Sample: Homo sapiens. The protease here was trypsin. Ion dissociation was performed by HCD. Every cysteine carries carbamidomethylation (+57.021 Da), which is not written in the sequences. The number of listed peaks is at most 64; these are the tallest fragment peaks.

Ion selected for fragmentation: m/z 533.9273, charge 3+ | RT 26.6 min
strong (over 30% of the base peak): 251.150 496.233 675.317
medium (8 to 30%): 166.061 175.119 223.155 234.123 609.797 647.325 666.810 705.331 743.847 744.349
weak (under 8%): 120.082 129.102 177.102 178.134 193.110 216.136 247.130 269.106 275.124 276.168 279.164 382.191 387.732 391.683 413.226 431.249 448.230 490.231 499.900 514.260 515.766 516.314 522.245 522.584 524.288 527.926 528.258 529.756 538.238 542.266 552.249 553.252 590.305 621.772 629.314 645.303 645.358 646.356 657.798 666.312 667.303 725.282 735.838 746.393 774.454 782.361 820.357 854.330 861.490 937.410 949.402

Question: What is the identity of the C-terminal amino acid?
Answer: It is arginine (R).

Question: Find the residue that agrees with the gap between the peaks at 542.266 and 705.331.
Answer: Gap: 163.065 | Match: tyrosine (Y) | Residue mass: 163.063

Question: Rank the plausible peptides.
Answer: LHMLREDYEHTR (99%)

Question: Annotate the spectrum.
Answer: 175.12 y1 | 223.16 a2 | 251.15 b2 | 269.11 internal HM | 276.17 y2 | 382.19 b3 | 413.23 y3 | 448.23 b7(2+) | 496.23 y11(3+) | 514.26 internal LRED | 527.93 prec-H2O(3+) | 528.26 prec-NH3(3+) | 529.76 b8(2+) | 542.27 y4 | 553.25 y8(2+) | 609.80 y9(2+) | 666.31 y10-H2O(2+) | 666.81 y10-NH3(2+) | 675.32 y10(2+) | 705.33 y5 | 743.85 y11(2+) | 744.35 y11(2+) 13C | 820.36 y6 | 949.40 y7